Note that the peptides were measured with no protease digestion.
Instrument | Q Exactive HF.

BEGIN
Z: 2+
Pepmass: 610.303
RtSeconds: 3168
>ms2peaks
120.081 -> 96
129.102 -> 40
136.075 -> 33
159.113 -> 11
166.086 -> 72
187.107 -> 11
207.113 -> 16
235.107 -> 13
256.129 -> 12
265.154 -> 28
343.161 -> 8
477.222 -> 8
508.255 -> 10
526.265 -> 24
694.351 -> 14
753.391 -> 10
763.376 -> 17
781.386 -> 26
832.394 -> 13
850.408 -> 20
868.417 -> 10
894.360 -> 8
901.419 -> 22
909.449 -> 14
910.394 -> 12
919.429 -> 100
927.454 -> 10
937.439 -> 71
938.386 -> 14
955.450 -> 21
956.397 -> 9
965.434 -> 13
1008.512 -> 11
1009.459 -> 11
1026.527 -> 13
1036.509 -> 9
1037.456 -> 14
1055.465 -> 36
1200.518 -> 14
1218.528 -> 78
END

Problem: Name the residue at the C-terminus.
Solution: Phenylalanine [F].

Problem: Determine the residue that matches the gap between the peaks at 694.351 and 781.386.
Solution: The observed gap, 87.035, agrees with the residue mass of serine (S), 87.032.

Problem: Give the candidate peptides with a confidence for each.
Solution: FSKYPASSSVF, 0.99

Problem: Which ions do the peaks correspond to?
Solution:
| m/z | ion |
|---|---|
| 120.081 | F immonium |
| 166.086 | y1 |
| 937.439 | b9-18 |
| 136.075 | Y immonium |
| 265.154 | y2 |
| 781.386 | b7 |
| 526.265 | b4 |
| 955.450 | b9 |
| 850.408 | b8-18 |
| 763.376 | b7-18 |
| 207.113 | a2 |
| 694.351 | b6 |
| 235.107 | b2 |
| 256.129 | int. PAS |
| 159.113 | int. SV-28 |
| 187.107 | int. SV |
| 868.417 | b8 |
| 927.454 | a9 |
| 508.255 | b4-18 |
| 753.391 | a7 |
| 1036.509 | b10-18 |
| 343.161 | int. PASS |